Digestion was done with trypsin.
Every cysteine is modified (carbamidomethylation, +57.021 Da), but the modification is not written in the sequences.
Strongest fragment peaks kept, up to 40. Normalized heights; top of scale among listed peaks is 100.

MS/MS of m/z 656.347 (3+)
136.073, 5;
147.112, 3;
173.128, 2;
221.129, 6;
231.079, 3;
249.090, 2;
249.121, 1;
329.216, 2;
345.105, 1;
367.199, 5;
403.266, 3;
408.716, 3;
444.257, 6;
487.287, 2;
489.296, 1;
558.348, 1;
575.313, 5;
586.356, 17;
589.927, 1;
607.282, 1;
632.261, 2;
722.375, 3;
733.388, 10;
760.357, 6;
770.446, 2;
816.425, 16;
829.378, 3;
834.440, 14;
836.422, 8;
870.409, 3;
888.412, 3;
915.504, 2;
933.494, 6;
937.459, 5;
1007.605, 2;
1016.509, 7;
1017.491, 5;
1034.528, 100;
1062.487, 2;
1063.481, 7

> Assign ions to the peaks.
y1 147.112 | int. M(ox)T-H2O 231.079 | int. M(ox)T 249.090 | b3 329.216 | b7²⁺ 367.199 | y3 403.266 | b8-H2O²⁺ 408.716 | b5 487.287 | y5 575.313 | b6 586.356 | int. PTNFGD 632.261 | y6 722.375 | b7 733.388 | b8-H2O 816.425 | b8 834.440 | y7 836.422 | b9-H2O 915.504 | b9 933.494 | y8 937.459 | y9-H2O 1016.509 | y9-NH3 1017.491 | y9 1034.528

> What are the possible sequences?
KVTSAVM(ox)TVPTNFGDKQK (prob. 99%)

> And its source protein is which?
Ribosome-associated complex subunit SSZ1 (SMACR_01370, A0A8S8ZW18), residues 147 to 164.

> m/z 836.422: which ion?
m/z 836.422 = y7; the last 7 residues (NFGDKQK), charge 1+.

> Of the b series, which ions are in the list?
b3, b5, b6, b7, b8 and b9.

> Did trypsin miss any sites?
The missed-cleavage count is 2, with no cut after K1 and K16.